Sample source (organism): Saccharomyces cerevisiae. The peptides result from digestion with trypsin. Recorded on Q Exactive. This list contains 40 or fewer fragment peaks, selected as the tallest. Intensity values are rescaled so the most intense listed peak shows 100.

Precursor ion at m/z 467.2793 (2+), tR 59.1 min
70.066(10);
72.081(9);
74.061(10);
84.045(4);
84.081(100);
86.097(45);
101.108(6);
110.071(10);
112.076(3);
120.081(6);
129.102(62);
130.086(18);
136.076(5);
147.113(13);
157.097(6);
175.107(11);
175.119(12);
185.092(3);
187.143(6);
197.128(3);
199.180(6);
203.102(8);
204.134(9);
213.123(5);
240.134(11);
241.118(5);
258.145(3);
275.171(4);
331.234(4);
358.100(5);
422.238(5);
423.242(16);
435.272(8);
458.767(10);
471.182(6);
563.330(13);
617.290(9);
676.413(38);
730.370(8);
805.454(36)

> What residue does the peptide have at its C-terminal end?
Arginine (R)

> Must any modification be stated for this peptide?
No modification to report.

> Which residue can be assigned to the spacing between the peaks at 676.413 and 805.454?
Observed difference: 129.041. Matching residue: glutamate (E). Residue mass: 129.043.

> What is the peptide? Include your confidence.
KELQFIR, 99%

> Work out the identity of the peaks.
84.045 → imm. E-H2O
84.081 → imm. K-NH3
86.097 → imm. L/I
101.108 → a1
120.081 → imm. F
175.119 → y1
240.134 → b2-H2O
241.118 → b2-NH3
258.145 → b2
435.272 → y3
458.767 → precursor-NH3++
563.330 → y4
676.413 → y5
805.454 → y6

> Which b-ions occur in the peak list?
b2.

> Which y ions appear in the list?
y1, y3, y4, y5 and y6.

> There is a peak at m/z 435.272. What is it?
The ion y3 gives the peak at m/z 435.272; it corresponds to the last 3 residues (FIR), charge 1+.